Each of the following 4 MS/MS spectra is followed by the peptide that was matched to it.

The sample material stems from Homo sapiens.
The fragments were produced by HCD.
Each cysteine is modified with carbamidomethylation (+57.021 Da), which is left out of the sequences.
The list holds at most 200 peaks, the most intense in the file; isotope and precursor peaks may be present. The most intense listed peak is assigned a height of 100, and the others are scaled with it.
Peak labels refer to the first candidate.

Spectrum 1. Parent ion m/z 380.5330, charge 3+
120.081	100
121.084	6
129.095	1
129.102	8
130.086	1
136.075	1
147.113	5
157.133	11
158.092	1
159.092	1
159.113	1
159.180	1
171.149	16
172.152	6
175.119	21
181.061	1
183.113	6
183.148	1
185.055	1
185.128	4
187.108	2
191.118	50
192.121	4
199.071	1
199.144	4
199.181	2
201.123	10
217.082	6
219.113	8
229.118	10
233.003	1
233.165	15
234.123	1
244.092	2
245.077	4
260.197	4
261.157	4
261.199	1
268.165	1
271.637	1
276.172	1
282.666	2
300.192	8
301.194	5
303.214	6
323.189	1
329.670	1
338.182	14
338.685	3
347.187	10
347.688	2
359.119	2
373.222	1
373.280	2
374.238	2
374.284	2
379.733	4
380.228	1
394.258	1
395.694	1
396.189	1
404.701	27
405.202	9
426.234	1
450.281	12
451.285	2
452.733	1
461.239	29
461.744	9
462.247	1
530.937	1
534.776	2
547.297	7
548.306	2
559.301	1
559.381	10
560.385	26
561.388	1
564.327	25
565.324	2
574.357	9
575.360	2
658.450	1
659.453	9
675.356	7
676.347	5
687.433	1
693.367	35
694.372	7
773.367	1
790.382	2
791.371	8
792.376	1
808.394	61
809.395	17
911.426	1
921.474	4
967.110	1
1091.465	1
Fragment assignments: 120.081 -> immonium F; 121.084 -> immonium F isotope; 158.092 -> y1-NH3; 175.119 -> y1; 191.118 -> a2; 192.121 -> a2 isotope; 201.123 -> int. LD-CO; 217.082 -> int. DE-CO; 219.113 -> b2; 229.118 -> int. LD; 244.092 -> int. EN; 245.077 -> int. DE; 276.172 -> int. FK; 282.666 -> y4^2+; 303.214 -> y2; 338.182 -> y5-H2O^2+; 338.685 -> y5-H2O^2+ isotope; 347.187 -> y5^2+; 347.688 -> y5^2+ isotope; 359.119 -> int. DEN; 395.694 -> y6-H2O^2+; 396.189 -> y6-NH3^2+; 404.701 -> y6^2+; 405.202 -> y6^2+ isotope; 450.281 -> y3; 451.285 -> y3 isotope; 452.733 -> y7-NH3^2+; 461.239 -> y7^2+; 461.744 -> y7^2+ isotope; 462.247 -> y7^2+ 2nd isotope; 534.776 -> y8^2+; 547.297 -> y4-NH3; 564.327 -> y4; 675.356 -> y5-H2O; 676.347 -> y5-NH3; 693.367 -> y5; 694.372 -> y5 isotope; 790.382 -> y6-H2O; 791.371 -> y6-NH3; 792.376 -> y6-NH3 isotope; 808.394 -> y6; 809.395 -> y6 isotope; 921.474 -> y7
Rank 1: AFLDENFKR (99%)
Mass error: +0.1 ppm; Bond coverage: 8 of 8

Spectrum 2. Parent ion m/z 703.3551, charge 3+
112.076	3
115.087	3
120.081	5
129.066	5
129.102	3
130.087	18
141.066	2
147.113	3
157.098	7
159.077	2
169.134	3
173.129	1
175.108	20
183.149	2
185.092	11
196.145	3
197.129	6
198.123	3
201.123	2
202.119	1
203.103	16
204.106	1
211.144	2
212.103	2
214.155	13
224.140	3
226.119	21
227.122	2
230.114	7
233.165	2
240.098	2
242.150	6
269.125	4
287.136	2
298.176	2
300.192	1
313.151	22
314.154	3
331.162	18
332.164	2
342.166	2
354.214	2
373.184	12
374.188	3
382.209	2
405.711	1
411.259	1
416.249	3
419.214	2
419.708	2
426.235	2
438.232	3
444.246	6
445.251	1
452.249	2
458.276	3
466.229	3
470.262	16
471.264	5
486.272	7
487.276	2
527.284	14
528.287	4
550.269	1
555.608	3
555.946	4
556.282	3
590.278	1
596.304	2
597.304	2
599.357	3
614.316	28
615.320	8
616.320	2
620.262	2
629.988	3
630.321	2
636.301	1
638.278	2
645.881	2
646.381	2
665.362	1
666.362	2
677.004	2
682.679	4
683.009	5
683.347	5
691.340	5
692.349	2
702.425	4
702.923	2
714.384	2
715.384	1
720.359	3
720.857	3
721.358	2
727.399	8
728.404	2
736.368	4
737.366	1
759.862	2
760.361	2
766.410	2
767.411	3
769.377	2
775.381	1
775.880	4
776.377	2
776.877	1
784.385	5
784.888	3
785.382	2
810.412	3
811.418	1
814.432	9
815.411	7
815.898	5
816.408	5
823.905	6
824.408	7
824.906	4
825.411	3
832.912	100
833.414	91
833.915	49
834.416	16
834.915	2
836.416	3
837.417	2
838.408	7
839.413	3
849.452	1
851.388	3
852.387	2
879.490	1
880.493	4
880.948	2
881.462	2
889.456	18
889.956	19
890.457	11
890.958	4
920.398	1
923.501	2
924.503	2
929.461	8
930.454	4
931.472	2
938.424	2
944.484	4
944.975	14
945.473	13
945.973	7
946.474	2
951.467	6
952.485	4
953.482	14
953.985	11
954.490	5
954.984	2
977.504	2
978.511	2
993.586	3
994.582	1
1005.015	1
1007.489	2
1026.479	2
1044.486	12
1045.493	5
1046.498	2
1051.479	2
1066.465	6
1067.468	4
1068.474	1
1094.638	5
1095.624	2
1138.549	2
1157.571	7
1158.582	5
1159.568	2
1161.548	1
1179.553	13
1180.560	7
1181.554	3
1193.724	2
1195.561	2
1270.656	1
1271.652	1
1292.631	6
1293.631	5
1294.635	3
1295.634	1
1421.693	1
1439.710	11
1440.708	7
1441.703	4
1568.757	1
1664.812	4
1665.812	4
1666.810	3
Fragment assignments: 120.081 -> immonium F; 175.108 -> a2; 185.092 -> b2-H2O; 202.119 -> int. TQ-CO; 203.103 -> b2; 204.106 -> b2 isotope; 211.144 -> y2-H2O; 212.103 -> int. TQ-H2O; 214.155 -> int. QI-CO; 226.119 -> int. PQ; 227.122 -> int. PQ isotope; 230.114 -> int. TQ; 242.150 -> int. QI; 313.151 -> b3-H2O; 314.154 -> b3-H2O isotope; 331.162 -> b3; 332.164 -> b3 isotope; 426.235 -> b4-H2O; 444.246 -> b4; 445.251 -> b4 isotope; 590.278 -> y10^2+; 599.357 -> int. PQFLL; 720.359 -> y12^2+; 720.857 -> y12^2+ isotope; 721.358 -> y12^2+ 2nd isotope; 775.381 -> y13-H2O^2+; 775.880 -> y13-NH3^2+; 776.377 -> y13-NH3^2+ isotope; 776.877 -> y13-NH3^2+ 2nd isotope; 784.385 -> y13^2+; 784.888 -> y13^2+ isotope; 823.905 -> y14-H2O^2+; 824.408 -> y14-NH3^2+; 824.906 -> y14-NH3^2+ isotope; 825.411 -> y14-NH3^2+ 2nd isotope; 832.912 -> y14^2+; 833.414 -> y14^2+ isotope; 833.915 -> y14^2+ 2nd isotope; 834.416 -> y14^2+ 3rd isotope; 836.416 -> y7; 837.417 -> y7 isotope; 880.948 -> y15-NH3^2+; 889.456 -> y15^2+; 889.956 -> y15^2+ isotope; 890.457 -> y15^2+ 2nd isotope; 890.958 -> y15^2+ 3rd isotope; 944.484 -> y16-H2O^2+; 944.975 -> y16-NH3^2+; 945.473 -> y16-NH3^2+ isotope; 945.973 -> y16-NH3^2+ 2nd isotope; 946.474 -> y16-NH3^2+ 3rd isotope; 953.482 -> y16^2+; 953.985 -> y16^2+ isotope; 954.490 -> y16^2+ 2nd isotope; 954.984 -> y16^2+ 3rd isotope; 1066.465 -> y9; 1067.468 -> y9 isotope; 1068.474 -> y9 2nd isotope; 1161.548 -> y10-H2O; 1179.553 -> y10; 1180.560 -> y10 isotope; 1181.554 -> y10 2nd isotope; 1292.631 -> y11; 1293.631 -> y11 isotope; 1294.635 -> y11 2nd isotope; 1295.634 -> y11 3rd isotope; 1421.693 -> y12-H2O; 1439.710 -> y12; 1440.708 -> y12 isotope; 1441.703 -> y12 2nd isotope; 1664.812 -> y14; 1665.812 -> y14 isotope; 1666.810 -> y14 2nd isotope
Rank 1: TTQIPQFLLDDCFKN(deam)GIP (90%)
Mass error: +6.6 ppm; Bond coverage: 9 of 17

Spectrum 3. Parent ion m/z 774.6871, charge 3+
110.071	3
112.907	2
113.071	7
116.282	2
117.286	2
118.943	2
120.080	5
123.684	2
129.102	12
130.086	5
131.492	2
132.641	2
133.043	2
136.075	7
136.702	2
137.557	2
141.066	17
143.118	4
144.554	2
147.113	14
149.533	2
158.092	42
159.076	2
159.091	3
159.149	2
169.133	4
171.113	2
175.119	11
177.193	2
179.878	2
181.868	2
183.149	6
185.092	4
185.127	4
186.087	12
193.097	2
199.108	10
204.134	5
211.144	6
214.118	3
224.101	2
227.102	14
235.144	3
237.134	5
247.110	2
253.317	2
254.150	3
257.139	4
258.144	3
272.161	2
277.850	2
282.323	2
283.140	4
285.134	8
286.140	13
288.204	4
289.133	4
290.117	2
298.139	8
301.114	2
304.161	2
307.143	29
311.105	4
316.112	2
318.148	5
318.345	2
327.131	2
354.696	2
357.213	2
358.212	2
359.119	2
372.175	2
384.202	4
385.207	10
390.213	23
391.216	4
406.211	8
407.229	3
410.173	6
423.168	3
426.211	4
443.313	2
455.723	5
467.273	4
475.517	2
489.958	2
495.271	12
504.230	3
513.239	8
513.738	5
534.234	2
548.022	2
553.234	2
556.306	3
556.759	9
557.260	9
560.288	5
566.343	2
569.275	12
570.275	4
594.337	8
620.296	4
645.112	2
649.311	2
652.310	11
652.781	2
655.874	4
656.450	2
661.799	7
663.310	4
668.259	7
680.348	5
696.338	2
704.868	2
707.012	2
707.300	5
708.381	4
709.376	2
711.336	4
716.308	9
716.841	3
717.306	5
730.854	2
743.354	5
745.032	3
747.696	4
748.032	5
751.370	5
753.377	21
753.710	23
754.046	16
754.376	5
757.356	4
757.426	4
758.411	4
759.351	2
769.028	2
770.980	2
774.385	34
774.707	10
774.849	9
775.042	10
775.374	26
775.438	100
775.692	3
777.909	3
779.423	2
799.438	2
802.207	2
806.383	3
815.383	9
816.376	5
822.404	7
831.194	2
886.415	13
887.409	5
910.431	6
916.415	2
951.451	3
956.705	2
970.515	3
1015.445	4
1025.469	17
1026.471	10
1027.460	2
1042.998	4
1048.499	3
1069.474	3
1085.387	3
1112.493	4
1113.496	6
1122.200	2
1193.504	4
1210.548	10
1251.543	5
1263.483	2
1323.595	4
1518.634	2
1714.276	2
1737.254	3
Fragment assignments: 110.071 -> immonium H; 120.080 -> immonium F; 129.102 -> y1-H2O; 130.086 -> y1-NH3; 133.043 -> immonium C(cam); 136.075 -> immonium Y; 147.113 -> y1; 158.092 -> a2; 186.087 -> b2; 283.140 -> b3; 289.133 -> y2-H2O; 290.117 -> y2-NH3; 298.139 -> int. PEA; 307.143 -> y2; 318.148 -> int. AVM(ox); 358.212 -> int. PIF; 384.202 -> int. FHV; 390.213 -> b7^2+; 406.211 -> y3; 410.173 -> int. VM(ox)Y; 423.168 -> int. YVC; 495.271 -> int. PIFH; 556.759 -> y9^2+; 557.260 -> y9^2+ isotope; 569.275 -> y4; 570.275 -> y4 isotope; 594.337 -> int. PIFHV; 652.310 -> y5-CH4SO; 680.348 -> b6; 708.381 -> int. PIFHVN; 716.308 -> y5; 717.306 -> y5 isotope; 779.423 -> b7; 815.383 -> y6; 886.415 -> y7; 1210.548 -> b11
Rank 1: NAPIFHVNSDDPEAVM(ox)YVCK (99%)
Mass error: -2.7 ppm; Bond coverage: 12 of 19

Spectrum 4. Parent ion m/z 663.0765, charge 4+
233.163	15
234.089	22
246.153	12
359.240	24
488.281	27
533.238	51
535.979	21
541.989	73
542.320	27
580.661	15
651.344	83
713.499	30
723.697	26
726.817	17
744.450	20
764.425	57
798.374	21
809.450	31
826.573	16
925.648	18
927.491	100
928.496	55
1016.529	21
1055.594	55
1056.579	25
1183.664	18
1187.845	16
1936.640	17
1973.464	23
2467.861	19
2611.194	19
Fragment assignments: 234.089 -> a2; 246.153 -> y2; 359.240 -> y3; 488.281 -> y4; 651.344 -> y5; 723.697 -> y17^3+; 764.425 -> y6; 927.491 -> y7; 928.496 -> y7 isotope; 1016.529 -> y16^2+; 1055.594 -> y8; 1183.664 -> y9
Rank 1: CTAFHDNEETFLKKYLYEIAR isolated at M+1 (90%)
Bond coverage: 10 of 20